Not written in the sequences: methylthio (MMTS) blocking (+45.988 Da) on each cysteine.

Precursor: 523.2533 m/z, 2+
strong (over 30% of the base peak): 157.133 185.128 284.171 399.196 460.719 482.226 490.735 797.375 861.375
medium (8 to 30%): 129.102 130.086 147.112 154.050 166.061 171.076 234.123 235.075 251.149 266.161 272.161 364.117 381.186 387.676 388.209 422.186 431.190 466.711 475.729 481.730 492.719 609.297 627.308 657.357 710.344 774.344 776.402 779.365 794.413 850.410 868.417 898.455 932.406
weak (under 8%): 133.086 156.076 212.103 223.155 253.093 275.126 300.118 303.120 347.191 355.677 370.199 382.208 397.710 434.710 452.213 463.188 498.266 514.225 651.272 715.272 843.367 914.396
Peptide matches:
1. IASM[+15.9949]EVN[+0.9840]HK: very high, 99%
Formula: C43H72N12O16S | Monoisotopic mass: 1044.4910 Da | Backbone bonds with an ion: 8 of 8 | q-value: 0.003 | Observed mass: 1044.492 Da
Fragment assignments:
y1 +K 147.112
y2 +H 284.171
y3 +N[+0.9840] 399.196
y4 +V 498.266
y5 +E 627.308
y6 +M[+15.9949] 774.344
y6++ 387.676
y7 +S 861.375
y7++ 431.190
y8 +A 932.406
y8++ 466.711
b2 +IA 185.128
b3 +S 272.161
y1-H2O 129.102
y1-NH3 130.086
y2-H2O 266.161
y3-H2O 381.186
y5-H2O 609.297
y6-CH4SO 710.344
y6-CH4SO++ 355.677
y7-CH4SO 797.375
y7-H2O 843.367
y7-H2O++ 422.186
y8-CH4SO 868.417
y8-H2O 914.396
y8-CH4SO++ 434.710
a2 157.133
internal SM[+15.9949]E 364.117
internal SM[+15.9949]EV 463.188

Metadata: Origin (species): Marchantia polymorpha. Proteolysis: trypsin. The fragmentation method was HCD, and the measurements were made on Orbitrap Exploris 480.